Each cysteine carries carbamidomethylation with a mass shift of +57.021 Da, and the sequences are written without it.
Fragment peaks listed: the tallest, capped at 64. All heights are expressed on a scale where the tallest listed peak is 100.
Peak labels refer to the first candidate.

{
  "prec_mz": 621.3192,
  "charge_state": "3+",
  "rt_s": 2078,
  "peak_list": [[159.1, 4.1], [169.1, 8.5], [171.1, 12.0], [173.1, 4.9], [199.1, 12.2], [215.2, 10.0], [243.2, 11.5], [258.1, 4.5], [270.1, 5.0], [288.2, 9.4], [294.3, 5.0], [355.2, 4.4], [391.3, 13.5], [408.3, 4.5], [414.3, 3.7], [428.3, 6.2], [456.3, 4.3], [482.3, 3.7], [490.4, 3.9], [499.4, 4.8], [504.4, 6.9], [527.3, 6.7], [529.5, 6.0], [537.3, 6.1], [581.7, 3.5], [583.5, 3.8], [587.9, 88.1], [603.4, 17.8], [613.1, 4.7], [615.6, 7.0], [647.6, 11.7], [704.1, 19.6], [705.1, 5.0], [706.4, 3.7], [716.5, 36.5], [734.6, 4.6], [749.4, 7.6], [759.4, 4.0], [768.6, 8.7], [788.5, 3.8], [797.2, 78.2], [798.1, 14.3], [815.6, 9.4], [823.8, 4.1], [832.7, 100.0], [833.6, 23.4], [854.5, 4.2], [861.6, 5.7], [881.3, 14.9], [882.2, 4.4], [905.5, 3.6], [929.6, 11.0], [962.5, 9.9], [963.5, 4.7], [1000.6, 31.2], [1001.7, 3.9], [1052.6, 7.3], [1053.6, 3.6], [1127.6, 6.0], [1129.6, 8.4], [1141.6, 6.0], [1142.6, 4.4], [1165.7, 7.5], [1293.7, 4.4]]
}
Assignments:
| m/z | ion |
|---|---|
| 294.3 | y2 +FK |
| 408.3 | y3 +N |
| 537.3 | y4 +E |
| 749.4 | y6 +PD |
| 905.5 | y7 +R |
| 1052.6 | y8 +F |
| 1165.7 | y9 +L |
| 583.5 | y9++ |
| 1293.7 | y10 +Q |
| 647.6 | y10++ |
| 704.1 | y11++ +I |
| 768.6 | y12++ +E |
| 797.2 | y13++ +G |
| 832.7 | y14++ +A |
| 881.3 | y15++ +P |
| 587.9 | y15+++ |
| 199.1 | b2 +TP |
| 270.1 | b3 +A |
| 456.3 | b5 +GE |
| 391.3 | y3-NH3 |
| 171.1 | a2 |
| 428.3 | a5 |
| 1053.6 | y8 13C |
ID: TPAGEIQLFRPDENFK
Match probability: 99%
Mods: none
Chemical formula: C84H128N22O26
Mass error: -0.7 ppm
Explained intensity: 56%
Bond coverage: 13 of 15
Residues whose order the peaks leave open: P11-D12, F15-K16

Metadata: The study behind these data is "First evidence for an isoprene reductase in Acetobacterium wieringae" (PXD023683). Sample details: organism: enrichment culture (Acetobacterium wieringae and Comamonas sp.); material: cells; medium: H2/bicarbonate minimal medium; treatment: isoprene; time: 10 days. Enzyme: trypsin. Instrument = Orbitrap Fusion Lumos; fragmentation = HCD. Fragments were measured at unit resolution, so match them within 0.5 m/z.